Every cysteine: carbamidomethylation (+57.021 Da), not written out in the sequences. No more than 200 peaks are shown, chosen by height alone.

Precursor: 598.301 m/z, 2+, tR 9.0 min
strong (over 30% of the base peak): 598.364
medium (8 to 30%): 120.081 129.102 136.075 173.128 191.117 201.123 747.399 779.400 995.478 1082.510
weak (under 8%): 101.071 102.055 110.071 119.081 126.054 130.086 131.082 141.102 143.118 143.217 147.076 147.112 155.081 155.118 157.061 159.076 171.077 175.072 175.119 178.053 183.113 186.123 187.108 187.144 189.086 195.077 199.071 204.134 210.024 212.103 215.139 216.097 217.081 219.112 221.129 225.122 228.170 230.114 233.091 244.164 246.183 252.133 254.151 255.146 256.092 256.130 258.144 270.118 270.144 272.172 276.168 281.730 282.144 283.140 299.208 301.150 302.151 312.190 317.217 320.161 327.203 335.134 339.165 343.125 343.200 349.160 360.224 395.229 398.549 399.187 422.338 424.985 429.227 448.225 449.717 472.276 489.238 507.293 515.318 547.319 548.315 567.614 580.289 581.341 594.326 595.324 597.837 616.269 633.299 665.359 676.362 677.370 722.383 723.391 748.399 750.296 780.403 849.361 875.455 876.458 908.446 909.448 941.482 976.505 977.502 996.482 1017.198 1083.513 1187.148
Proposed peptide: ISSEGGASFNVK
How sure: secure, 99%
Formula: C51H82N14O19
Explained intensity: 35%
Bonds covered: 11 of 11
Source protein: Dynein heavy chain, cytoplasmic (dhcA, P34036)
Location: 4629-4640
Order taken from the database: none
Assigned peaks:
- 102.055: imm. E
- 120.081: imm. F
- 129.102: y1-H2O
- 130.086: y1-NH3
- 147.112: y1
- 173.128: a2
- 183.113: b2-H2O
- 201.123: b2
- 216.097: GAS internal
- 228.170: y2-H2O
- 246.183: y2
- 270.144: b3-H2O
- 343.200: y3-NH3
- 360.224: y3
- 399.187: b4-H2O
- 489.238: y10-H2O(2+)
- 507.293: y4
- 594.326: y5
- 595.324: y5 iso1
- 665.359: y6
- 722.383: y7
- 723.391: y7 iso1
- 779.400: y8
- 780.403: y8 iso1
- 908.446: y9
- 909.448: y9 iso1
- 995.478: y10
- 996.482: y10 iso1
- 1082.510: y11
- 1083.513: y11 iso1

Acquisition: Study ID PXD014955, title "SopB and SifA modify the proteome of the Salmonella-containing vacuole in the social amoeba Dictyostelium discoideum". Species listed for the study: Dictyostelium discoideum and Salmonella enterica subsp. enterica serovar Typhimurium str. 14028S. Recorded for this sample: fraction: gel slice 3. The protease here was trypsin. Data were collected with HCD fragmentation on Q Exactive.